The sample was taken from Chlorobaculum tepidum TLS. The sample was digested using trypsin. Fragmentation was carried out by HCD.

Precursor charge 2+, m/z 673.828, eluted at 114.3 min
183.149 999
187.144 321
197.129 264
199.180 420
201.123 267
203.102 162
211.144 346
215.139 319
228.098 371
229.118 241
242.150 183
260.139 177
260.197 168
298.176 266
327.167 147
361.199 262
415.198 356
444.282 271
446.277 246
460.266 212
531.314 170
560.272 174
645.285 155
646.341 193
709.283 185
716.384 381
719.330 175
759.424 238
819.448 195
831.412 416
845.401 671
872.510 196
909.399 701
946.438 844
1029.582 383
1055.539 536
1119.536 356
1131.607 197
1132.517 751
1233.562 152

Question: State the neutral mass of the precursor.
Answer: The calculation (m/z − 1.00728) × 2 returns 1345.641 Da.

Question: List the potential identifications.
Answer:
- LTWDDQQVWR (confidence 99%)

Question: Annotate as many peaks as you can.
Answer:
ion	m/z
a2	187.144
b2-H2O	197.129
b2	215.139
y2	361.199
y3	460.266
y5	716.384
y6	831.412
y7	946.438
y8	1132.517
y9	1233.562

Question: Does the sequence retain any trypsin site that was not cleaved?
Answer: Zero.

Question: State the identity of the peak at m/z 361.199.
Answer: At m/z 361.199: y2, corresponding to the last 2 residues (WR), charge 1+.